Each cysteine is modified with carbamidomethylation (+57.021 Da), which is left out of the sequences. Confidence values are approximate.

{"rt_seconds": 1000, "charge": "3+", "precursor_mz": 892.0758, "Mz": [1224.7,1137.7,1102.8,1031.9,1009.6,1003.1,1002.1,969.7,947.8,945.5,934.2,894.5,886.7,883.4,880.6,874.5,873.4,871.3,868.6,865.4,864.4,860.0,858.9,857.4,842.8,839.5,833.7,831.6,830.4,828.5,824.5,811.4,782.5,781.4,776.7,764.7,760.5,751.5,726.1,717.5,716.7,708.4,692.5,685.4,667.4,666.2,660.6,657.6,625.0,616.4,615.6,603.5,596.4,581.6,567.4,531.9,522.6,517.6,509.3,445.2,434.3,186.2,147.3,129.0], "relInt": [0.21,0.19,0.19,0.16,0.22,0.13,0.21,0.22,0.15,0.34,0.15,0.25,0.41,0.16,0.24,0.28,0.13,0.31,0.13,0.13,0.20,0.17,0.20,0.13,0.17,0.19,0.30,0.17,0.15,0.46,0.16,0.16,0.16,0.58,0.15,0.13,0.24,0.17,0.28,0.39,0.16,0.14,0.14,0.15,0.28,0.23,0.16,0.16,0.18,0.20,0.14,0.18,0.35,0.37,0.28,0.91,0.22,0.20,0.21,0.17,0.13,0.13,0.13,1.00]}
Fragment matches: 147.3 (y1 +K); 509.3 (y5); 596.4 (y6 +S); 667.4 (y7 +A); 781.4 (y8 +N); 894.5 (y9 +I); 1009.6 (y10 +D); 1137.7 (y11 +Q); 1224.7 (y12 +S); 811.4 (b7); 531.9 (b9^2+ +HN); 581.6 (b10^2+ +V); 625.0 (b11^2+ +S); 726.1 (b13^2+ +TT); 833.7 (b15^2+ +SQ); 947.8 (b17^2+ +DI); 434.3 (y4-H2O); 760.5 (b14-H2O^2+); 824.5 (b15-H2O^2+); 782.5 (y8 isotope)
Hits:
  KTFATM(ox)DHNVSTTSQDINASGSM(ox)AK - high
Elemental formula: C108H176N32O43S2; Calculated monoisotopic mass: 2673.2010 Da; Cleavages seen: 13 of 24; Protein match: 3-isopropylmalate dehydratase large subunit (leuC, P56934); Neutral mass: 2673.206 Da; Order taken from the database: K1-D7, H8-N9, G21-A24

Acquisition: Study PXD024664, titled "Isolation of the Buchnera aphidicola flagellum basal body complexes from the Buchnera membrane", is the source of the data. Organism of origin: Buchnera aphidicola str. APS (Acyrthosiphon pisum). Recorded for this sample: strain: APS (symbiont of Acyrthosiphon pisum); material: Buchnera cells isolated from pea aphids; host: Acyrthosiphon pisum line LSR1, 4th instar. The sample was digested using trypsin. Recorded on Orbitrap Fusion. Fragments were measured at unit resolution, so match them within 0.5 m/z.